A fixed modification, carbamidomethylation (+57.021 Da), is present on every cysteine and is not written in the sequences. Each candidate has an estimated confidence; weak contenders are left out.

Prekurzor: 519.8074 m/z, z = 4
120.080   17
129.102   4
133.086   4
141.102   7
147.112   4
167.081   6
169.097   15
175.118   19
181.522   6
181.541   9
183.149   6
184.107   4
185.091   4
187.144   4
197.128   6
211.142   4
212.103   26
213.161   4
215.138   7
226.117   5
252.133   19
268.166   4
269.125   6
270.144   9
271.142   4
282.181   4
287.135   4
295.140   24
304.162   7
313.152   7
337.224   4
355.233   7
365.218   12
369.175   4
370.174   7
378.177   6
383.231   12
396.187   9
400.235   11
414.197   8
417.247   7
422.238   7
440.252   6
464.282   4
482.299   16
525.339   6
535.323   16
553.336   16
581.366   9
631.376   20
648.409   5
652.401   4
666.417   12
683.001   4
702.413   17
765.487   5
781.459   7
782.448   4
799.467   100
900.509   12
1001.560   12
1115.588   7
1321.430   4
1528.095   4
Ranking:
1. LGIPATIVVPNTTPALTIER, 0.98
Modifications: none | Formula: C94H162N24O28 | Error: +0.7 ppm | Share of listed intensity explained: 76% | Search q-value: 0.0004 | Precursor neutral mass: 2075.200 Da
Assigned peaks: y1 175.118, y2 304.162, y3 417.247, y5 631.376, y6 702.413, y7 799.467, y7++ 400.235, y8 900.509, y9 1001.560, y10 1115.588, b6 553.336, b7 666.417, b8 765.487, y2-NH3 287.135, y7-H2O 781.459, y7-NH3 782.448, b6-H2O 535.323, b7-H2O 648.409, a6 525.339, internal-PA-CO 141.102, internal-PA 169.097, internal-IP-CO 183.149, internal-PN-CO 184.107, internal-TI-CO 187.144, internal-VP 197.128, internal-IP 211.142, internal-PN 212.103, internal-IV 213.161, internal-TI 215.138, internal-PAT-H2O 252.133, internal-GIP 268.166, internal-PAT 270.144, internal-IPA 282.181, internal-PNT-H2O 295.140, internal-PNT 313.152, internal-IPAT 383.231, internal-PNTT 414.197, internal-PATIV 482.299, internal-PATIVV 581.366

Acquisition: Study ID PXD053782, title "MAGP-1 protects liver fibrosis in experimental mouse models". The material is from Mus musculus. The study asks how loss of the microfibril protein MFAP-2 affects the extracellular matrix in fibrotic mouse liver. Livers from Mfap2 knockout mice and wild-type littermates, both given carbon tetrachloride (CCl4) for 8 weeks, were decellularized, and the insoluble matrisome of the scaffolds was compared by label-free proteomics. The sample: material: liver extracellular matrix scaffold; genotype: wild type (Mfap2+/+ littermate); treatment: carbon tetrachloride (CCl4) injection; time: 8 weeks of CCl4; extract: decellularized insoluble matrix, in-solution digest. Protease for the digest: trypsin. The instrument in this experiment was LTQ Orbitrap Elite; ions were fragmented by HCD.